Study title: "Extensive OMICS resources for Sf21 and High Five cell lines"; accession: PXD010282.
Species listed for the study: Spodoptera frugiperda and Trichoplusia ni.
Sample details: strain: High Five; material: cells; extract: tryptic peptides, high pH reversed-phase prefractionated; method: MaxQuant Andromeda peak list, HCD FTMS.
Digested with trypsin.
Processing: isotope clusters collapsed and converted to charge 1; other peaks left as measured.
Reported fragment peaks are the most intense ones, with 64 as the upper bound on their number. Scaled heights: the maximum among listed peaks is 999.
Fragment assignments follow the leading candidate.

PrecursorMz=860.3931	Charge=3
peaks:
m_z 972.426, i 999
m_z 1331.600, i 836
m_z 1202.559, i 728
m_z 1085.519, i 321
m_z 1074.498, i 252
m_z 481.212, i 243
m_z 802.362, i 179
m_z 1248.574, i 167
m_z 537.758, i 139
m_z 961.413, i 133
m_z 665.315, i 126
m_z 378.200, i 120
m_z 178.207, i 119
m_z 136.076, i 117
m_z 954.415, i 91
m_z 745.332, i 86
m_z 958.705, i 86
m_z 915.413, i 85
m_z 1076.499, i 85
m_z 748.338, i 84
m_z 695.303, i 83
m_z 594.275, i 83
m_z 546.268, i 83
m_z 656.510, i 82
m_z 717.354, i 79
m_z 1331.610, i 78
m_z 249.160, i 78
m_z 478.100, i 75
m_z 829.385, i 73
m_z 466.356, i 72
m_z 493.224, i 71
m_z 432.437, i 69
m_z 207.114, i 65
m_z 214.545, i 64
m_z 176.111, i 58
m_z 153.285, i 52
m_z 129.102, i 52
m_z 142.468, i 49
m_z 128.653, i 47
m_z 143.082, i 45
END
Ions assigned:
129.102: y1-H2O
136.076: imm Y
378.200: y4
481.212: b8 2+
493.224: y5
537.758: b9 2+
594.275: y6
665.315: y7
745.332: b6
915.413: y9
954.415: y10-H2O
961.413: b8
972.426: y10
1074.498: b9
1085.519: y11
1202.559: b10
1248.574: y12
1331.600: b11
Suggested sequence: INNHEHTDLQEYIGSYATDSSGK
Certainty: confident
Modifications: none
Formula: C109H163N31O42
Mass error: +0.1 ppm
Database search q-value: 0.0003
Source protein: Midasin (LOC113494871, A0A7E5VLK3)
Position in protein: 1078-1100
Protein's organism: Trichoplusia ni
Precursor neutral mass: 2578.157 Da